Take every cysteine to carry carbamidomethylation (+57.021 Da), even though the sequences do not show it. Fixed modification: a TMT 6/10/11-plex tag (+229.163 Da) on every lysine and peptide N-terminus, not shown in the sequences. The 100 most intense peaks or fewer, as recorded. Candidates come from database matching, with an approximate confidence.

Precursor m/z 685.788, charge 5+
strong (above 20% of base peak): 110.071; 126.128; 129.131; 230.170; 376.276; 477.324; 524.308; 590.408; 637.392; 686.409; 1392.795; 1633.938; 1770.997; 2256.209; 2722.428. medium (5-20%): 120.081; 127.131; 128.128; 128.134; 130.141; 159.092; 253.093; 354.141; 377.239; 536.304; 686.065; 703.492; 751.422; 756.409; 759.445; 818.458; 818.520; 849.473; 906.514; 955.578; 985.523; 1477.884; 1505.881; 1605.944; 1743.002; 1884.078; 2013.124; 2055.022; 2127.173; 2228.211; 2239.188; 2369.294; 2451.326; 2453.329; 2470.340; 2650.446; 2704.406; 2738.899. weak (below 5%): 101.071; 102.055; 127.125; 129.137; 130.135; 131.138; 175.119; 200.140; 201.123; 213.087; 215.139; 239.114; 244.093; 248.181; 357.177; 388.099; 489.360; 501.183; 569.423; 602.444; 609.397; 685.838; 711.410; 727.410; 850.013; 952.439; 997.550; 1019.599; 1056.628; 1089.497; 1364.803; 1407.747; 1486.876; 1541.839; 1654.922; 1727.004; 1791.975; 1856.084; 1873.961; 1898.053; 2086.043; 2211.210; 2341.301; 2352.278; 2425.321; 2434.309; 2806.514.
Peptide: FFLPDEGKLQHLENELTHDIITK, confident
Modifications: only the fixed ones
Elemental formula: C149[13C]12H253N34[15N]3O44
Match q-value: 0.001
Source protein: Alpha-1-antitrypsin (SERPINA1, P01009)
Taxon: Homo sapiens
Cleavage: one end was not made by the enzyme
Order not shown by the fragments: P4-D5, E6-K8
Labelled peaks: 477.324 y2, 110.071 imm H, 126.128 reporter ion, 2722.428 b19, 590.408 y3, 2256.209 b15, 376.276 y1, 1633.938 b10, 1770.997 b11, 637.392 b3, 1392.795 b8, 230.170 whole tag, 129.131 reporter ion, 524.308 b2, 2127.173 b14, 703.492 y4, 2013.124 b13, 849.473 b5, 1505.881 b9, 127.131 reporter ion, 2369.294 b16, 253.093 HD internal, 818.520 y5, 1884.078 b12, 377.239 b1, 955.578 y6, 120.081 imm F, 2239.188 b15-NH3, 1743.002 a11, 2704.406 b19-H2O, 756.409 PDEGK internal, 354.141 THD internal, 2228.211 a15, 1605.944 a10, 2470.340 b17, 128.134 reporter ion, 130.141 reporter ion, 2453.329 b17-NH3, 1477.884 a9, 128.128 reporter ion, 127.125 reporter ion, 130.135 reporter ion, 1791.975 y13, 1541.839 y11, 213.087 PD internal, 1654.922 y12, 102.055 imm E, 1364.803 a8, 131.138 reporter ion, 1056.628 y7, 1856.084 a12, 239.114 TH internal, 244.093 EN internal, 101.071 imm Q, 2352.278 b16-NH3, 357.177 LEN internal, 129.137 reporter ion, 2341.301 a16, 609.397 a3, 215.139 LT internal

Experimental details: The sample under study is from Homo sapiens. Recorded for this sample: material: esophageal biopsy; multiplexed: Barrett's esophagus, paired adjacent normal and non-Barrett's control biopsies. The digestion used trypsin. Acquired on Q Exactive HF-X. Fragment peaks have been charge-reduced to 1+ wherever their charge could be determined.